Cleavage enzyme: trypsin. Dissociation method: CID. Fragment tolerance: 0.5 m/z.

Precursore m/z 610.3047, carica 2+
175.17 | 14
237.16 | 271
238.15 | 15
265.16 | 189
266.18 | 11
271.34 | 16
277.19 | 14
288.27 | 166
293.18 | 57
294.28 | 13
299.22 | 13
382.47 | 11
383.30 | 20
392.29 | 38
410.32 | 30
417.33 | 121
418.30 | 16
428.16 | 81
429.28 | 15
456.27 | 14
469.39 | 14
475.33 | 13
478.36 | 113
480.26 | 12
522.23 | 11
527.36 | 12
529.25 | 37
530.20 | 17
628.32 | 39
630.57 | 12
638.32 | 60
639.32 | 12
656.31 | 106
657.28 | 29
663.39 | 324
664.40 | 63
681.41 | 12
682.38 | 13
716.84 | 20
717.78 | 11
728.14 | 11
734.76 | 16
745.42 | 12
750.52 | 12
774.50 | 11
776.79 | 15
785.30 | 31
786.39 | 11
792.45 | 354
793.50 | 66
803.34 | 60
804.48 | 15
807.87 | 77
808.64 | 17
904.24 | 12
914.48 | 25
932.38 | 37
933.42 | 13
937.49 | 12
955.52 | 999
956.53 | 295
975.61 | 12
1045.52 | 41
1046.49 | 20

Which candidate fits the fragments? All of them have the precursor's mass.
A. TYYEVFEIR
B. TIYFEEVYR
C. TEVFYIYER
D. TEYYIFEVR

It's A: TYYEVFEIR. b and y ion matches: 13 for A, 2 for B, 2 for C and 3 for D.

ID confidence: very high, 99%
Labelled peaks: [(237.16, "a2"), (265.16, "b2"), (288.27, "y2"), (410.32, "b3-H2O"), (417.33, "y3"), (418.30, "y3 M+1"), (428.16, "b3"), (429.28, "b3 M+1"), (478.36, "y7++"), (529.25, "a4"), (628.32, "a5"), (638.32, "b5-H2O"), (639.32, "b5-H2O M+1"), (656.31, "b5"), (657.28, "b5 M+1"), (663.39, "y5"), (664.40, "y5 M+1"), (785.30, "b6-H2O"), (786.39, "b6-H2O M+1"), (792.45, "y6"), (793.50, "y6 M+1"), (803.34, "b6"), (804.48, "b6 M+1"), (914.48, "b7-H2O"), (932.38, "b7"), (933.42, "b7 M+1"), (955.52, "y7"), (956.53, "y7 M+1"), (1045.52, "b8"), (1046.49, "b8 M+1")]